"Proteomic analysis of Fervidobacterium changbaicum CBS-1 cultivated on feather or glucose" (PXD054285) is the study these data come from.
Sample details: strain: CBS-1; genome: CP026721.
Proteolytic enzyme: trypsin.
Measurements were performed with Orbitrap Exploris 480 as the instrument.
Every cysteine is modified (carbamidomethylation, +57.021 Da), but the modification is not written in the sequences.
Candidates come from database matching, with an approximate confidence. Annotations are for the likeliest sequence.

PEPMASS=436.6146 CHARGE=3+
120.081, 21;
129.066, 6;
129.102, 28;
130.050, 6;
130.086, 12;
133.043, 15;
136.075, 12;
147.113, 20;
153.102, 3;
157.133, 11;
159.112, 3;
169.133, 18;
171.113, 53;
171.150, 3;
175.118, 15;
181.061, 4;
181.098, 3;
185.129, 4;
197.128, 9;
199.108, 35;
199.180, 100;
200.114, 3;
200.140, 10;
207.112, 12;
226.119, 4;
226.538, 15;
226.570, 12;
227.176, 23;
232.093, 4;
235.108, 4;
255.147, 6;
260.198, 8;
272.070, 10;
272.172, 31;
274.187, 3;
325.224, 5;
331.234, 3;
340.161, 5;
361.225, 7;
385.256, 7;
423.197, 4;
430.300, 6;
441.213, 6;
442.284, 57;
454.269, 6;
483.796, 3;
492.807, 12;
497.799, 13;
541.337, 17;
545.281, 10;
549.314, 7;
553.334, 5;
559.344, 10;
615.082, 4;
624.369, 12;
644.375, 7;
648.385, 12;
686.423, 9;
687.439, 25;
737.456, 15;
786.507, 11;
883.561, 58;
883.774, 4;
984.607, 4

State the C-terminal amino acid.
Lysine (K).

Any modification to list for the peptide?
No, none.

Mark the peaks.
mz,ion
147.113,y1
260.198,y2
331.234,y3
430.300,y4
559.344,y5
687.439,y6
786.507,y7
883.561,y8
442.284,y8(2+)
984.607,y9
492.807,y9(2+)
541.337,y10(2+)
361.225,y10(3+)
227.176,b2
129.102,y1-18
130.086,y1-17
483.796,y9-18(2+)
199.180,a2
157.133,internal AL-28
169.133,internal PV-28
171.113,internal VA
181.098,internal PT-18
185.129,internal AL
197.128,internal PV
199.108,internal PT
325.224,internal PVK
454.269,internal PVKE
553.334,internal PVKEV
624.369,internal PVKEVA

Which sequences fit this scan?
{"LLPTPVKEVALK": "99%"}